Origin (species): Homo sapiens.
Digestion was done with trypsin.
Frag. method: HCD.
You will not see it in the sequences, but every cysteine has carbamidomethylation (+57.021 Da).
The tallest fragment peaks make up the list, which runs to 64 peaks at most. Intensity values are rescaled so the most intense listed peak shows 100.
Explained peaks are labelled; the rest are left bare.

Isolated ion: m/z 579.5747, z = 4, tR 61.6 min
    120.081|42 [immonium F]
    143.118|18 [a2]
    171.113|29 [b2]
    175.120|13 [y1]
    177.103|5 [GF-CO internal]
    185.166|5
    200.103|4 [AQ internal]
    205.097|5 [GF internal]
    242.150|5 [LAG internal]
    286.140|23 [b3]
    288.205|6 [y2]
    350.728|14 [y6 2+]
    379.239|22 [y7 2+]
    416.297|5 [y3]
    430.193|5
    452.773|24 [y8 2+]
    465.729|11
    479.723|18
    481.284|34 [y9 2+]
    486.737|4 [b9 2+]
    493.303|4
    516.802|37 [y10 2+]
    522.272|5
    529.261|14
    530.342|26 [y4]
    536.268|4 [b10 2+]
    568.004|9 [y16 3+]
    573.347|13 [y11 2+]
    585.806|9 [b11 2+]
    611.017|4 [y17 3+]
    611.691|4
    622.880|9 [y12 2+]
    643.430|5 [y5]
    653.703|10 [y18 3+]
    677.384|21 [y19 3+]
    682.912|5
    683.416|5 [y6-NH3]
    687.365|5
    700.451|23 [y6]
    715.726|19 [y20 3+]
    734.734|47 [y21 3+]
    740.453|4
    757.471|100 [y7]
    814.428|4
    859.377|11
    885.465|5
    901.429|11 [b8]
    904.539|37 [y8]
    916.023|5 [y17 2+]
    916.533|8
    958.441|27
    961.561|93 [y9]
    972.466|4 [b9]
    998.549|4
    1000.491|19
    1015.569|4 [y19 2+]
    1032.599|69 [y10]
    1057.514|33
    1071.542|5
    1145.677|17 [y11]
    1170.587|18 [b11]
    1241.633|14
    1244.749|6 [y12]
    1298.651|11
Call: LGDAQEMRAVVLAGFGGLNKLR 0.99
Modified residues: none
Chemical formula: C101H171N31O29S
Calculated monoisotopic mass: 2314.2580 Da
Bonds covered: 20 of 21
Species: Homo sapiens
Observed mass: 2314.270 Da
Order taken from the database: M7-R8